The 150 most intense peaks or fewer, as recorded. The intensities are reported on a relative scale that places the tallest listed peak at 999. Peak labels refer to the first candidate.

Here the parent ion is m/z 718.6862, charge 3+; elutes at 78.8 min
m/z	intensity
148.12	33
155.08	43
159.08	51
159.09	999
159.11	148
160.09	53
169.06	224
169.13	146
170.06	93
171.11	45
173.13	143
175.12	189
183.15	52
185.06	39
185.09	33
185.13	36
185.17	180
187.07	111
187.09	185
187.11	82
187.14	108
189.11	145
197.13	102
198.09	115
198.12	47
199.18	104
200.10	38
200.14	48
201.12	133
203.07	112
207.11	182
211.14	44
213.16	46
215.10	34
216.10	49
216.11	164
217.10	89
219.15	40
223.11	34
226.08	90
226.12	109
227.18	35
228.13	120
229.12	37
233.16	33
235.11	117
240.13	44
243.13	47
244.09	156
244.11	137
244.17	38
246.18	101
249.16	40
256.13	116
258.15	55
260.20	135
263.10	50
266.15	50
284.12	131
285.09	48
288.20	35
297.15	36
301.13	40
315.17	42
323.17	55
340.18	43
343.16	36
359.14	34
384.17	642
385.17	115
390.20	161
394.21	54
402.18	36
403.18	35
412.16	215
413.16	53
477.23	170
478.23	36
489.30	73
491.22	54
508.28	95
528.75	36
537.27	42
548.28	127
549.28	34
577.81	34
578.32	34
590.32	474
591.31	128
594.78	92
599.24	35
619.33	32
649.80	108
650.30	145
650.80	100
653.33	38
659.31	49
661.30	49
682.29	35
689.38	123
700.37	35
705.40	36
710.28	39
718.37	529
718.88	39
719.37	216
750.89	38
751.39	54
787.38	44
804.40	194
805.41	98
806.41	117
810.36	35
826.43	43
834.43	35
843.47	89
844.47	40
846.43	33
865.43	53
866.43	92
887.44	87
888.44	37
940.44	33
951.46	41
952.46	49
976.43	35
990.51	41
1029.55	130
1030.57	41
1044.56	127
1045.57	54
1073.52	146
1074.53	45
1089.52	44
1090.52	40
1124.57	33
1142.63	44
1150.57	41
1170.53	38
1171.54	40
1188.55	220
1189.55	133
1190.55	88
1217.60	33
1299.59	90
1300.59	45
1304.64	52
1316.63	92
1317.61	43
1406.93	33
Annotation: 246.18 [y2 +VK], 508.28 [y4 +FD], 865.43 [y7 +DEL], 1150.57 [y10 +GEV], 226.12 [b2 +[Carbamidomethyl]-AP], 323.17 [b3 +P], 394.21 [b4 +A], 548.28 [b6 +PG], 198.12 [a2], 549.28 [b6 13C]
Best candidate: [Carbamidomethyl]-APPAPGPASGGSGEVDELFDVK
Estimated confidence: low

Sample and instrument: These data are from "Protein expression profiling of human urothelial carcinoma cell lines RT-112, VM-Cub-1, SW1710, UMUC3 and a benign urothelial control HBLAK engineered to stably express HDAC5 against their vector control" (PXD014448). Source organism: Homo sapiens. The study examines how stable lentiviral overexpression of HDAC5 changes the proteome of four urothelial carcinoma cell lines (RT112, VM-Cub-1, SW1710, UM-UC-3), each compared with its vector-only control. A benign immortalized urothelial cell line (HBLAK) with vector only was included as a non-cancerous reference. Sample conditions: strain: RT-112; material: cultured cells; genotype: empty vector control; health: urothelial carcinoma; medium: DMEM GlutaMAX with 10% fetal calf serum. Protease for the digest: trypsin. Fragmentation: HCD; instrument: Q Exactive.